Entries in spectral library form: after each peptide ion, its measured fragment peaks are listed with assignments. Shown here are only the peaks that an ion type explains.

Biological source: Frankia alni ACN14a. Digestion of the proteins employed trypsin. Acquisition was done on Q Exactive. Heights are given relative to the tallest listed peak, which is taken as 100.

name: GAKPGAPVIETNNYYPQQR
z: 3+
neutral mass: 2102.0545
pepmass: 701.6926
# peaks
	155.082[4] <internal PG>
	169.133[7] <internal PV-28>
	175.119[20] <y1>
	197.129[9] <internal PV>
	215.140[4] <internal IE-28>
	216.099[4] <internal TN>
	226.119[14] <internal PQ>
	229.094[3] <internal NN>
	243.136[4] <internal IE>
	264.648[16] <y4^2>
	290.166[5] <b7^2>
	303.177[5] <y2>
	310.214[4] <internal PVI>
	346.180[7] <y5^2>
	354.218[6] <b4>
	422.239[11] <internal PGAPV>
	431.236[6] <y3>
	439.257[5] <internal PVIE>
	482.273[15] <b6>
	511.263[10] <y4-17>
	528.289[100] <y4>
	535.326[6] <internal PGAPVI>
	674.326[6] <y5-17>
	678.395[21] <b8>
	691.352[54] <y5>
	791.483[8] <b9>
	854.414[24] <y6>
	915.448[7] <y16-17^2>
	920.527[6] <b10>
	968.459[17] <y7>
	1082.500[12] <y8>
	1135.623[3] <b12>
	1183.553[10] <y9>
	1295.572[6] <y10-17>
	1312.594[6] <y10>
$$$$
P(correct): 99%

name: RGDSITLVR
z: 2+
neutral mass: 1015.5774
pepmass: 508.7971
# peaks
	72.082[17] <Imm-V>
	74.061[3] <Imm-T>
	86.097[49] <Imm-L/I>
	88.040[3] <Imm-D>
	112.087[8] <Imm-R-17>
	157.109[5] <y1-18>
	158.093[14] <y1-17>
	175.119[100] <y1>
	329.156[4] <b3>
	500.282[21] <precursor-17^2>
	688.438[5] <y6>
	743.402[7] <b7>
	860.481[3] <y8>
$$$$
P(correct): 95%

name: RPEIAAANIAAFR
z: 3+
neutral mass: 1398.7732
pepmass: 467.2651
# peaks
	115.087[5] <internal AA-28>
	120.081[11] <Imm-F>
	143.082[6] <internal AA>
	158.093[10] <y1-17>
	175.119[36] <y1>
	186.087[10] <internal AN>
	191.118[3] <internal AF-28>
	200.140[10] <internal NI-28>
	219.113[3] <internal AF>
	228.133[3] <internal NI>
	284.165[4] <b5^2>
	305.160[10] <y2-17>
	319.682[7] <b6^2>
	322.188[10] <y2>
	355.204[4] <b7^2>
	376.198[4] <y3-17>
	383.205[10] <b3>
	393.225[51] <y3>
	412.222[3] <b8^2>
	447.237[4] <y4-17>
	464.262[100] <y4>
	496.288[14] <b4>
	539.326[6] <a5>
	567.325[31] <b5>
	577.345[21] <y5>
	610.366[12] <a6>
	638.362[56] <b6>
	674.360[6] <y6-17>
	681.405[13] <a7>
	691.388[17] <y6>
	709.398[30] <b7>
	762.423[4] <y7>
	795.447[12] <a8>
	806.419[4] <b8-17>
	816.436[4] <y8-17>
	823.442[62] <b8>
$$$$
P(correct): 99%